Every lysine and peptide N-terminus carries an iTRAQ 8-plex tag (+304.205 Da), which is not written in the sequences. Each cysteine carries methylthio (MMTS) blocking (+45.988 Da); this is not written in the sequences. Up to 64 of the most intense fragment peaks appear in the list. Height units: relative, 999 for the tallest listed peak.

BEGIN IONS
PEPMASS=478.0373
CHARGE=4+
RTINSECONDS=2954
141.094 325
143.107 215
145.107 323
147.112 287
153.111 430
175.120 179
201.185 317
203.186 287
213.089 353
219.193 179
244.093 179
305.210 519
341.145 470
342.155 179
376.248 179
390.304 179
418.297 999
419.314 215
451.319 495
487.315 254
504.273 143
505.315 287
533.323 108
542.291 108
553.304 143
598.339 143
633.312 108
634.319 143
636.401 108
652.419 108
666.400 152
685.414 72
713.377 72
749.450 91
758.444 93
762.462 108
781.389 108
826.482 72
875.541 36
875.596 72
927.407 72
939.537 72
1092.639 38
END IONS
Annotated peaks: 451.319 -> y1 +K, 713.377 -> y3 +DM[Oxidation], 939.537 -> y5 +IL, 418.297 -> b1 +I, 758.444 -> b4 +PDQ, 762.462 -> y4-CH4SO, 390.304 -> a1, 341.145 -> int. PDQ, 305.210 -> whole tag
Possible sequences:
- IPDQLVILDM[Oxidation]K (confidence 98%)
Modifications: oxidation on M10; Elemental formula: C72[13C]14H149N19[15N]2O24S; Calculated monoisotopic mass: 1908.1215 Da; Explained intensity: 33%; Bond coverage: 5 of 10; Taxon: Homo sapiens; Precursor neutral mass: 1908.120 Da; Stretches of unproven order: P2-Q4, L5-V6, D9-M10

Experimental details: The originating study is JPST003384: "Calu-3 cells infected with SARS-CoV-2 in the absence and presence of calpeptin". The biological material was derived from Homo sapiens. Recorded for this sample: strain: Calu-3; material: cells. Digestion: trypsin. The instrument used was TripleTOF 5600.